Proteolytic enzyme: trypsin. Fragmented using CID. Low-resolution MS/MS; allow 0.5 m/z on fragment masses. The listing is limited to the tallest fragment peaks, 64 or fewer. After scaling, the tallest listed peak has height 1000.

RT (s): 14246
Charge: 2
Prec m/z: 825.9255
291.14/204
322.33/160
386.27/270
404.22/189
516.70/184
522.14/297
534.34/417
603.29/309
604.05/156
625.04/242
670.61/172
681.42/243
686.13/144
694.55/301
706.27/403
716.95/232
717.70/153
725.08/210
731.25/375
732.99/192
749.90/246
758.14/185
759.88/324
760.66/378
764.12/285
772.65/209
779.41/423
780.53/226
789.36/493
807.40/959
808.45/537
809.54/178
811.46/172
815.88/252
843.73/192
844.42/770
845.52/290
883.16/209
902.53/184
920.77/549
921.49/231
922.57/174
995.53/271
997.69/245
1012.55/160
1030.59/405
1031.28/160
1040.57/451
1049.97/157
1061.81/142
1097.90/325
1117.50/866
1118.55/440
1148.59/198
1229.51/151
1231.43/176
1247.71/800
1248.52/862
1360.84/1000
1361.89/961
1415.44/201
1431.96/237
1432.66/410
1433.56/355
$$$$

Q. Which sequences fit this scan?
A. VSAYISWINNVIASN
Confidence: 99%

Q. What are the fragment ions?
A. 291.14 -> y3; 386.27 -> y4-18; 404.22 -> y4; 534.34 -> b5; 603.29 -> b6-18; 731.25 -> y7; 789.36 -> b7-18; 807.40 -> b7; 808.45 -> b7 isotope; 844.42 -> y8; 845.52 -> y8 isotope; 902.53 -> b8-18; 920.77 -> b8; 1012.55 -> y9-18; 1030.59 -> y9; 1117.50 -> y10; 1118.55 -> y10 isotope; 1148.59 -> b10; 1247.71 -> b11; 1360.84 -> b12; 1361.89 -> b12 isotope; 1431.96 -> b13

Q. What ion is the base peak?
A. m/z 1360.84, ion b12, the first 12 residues (VSAYISWINNVI), charge 1+.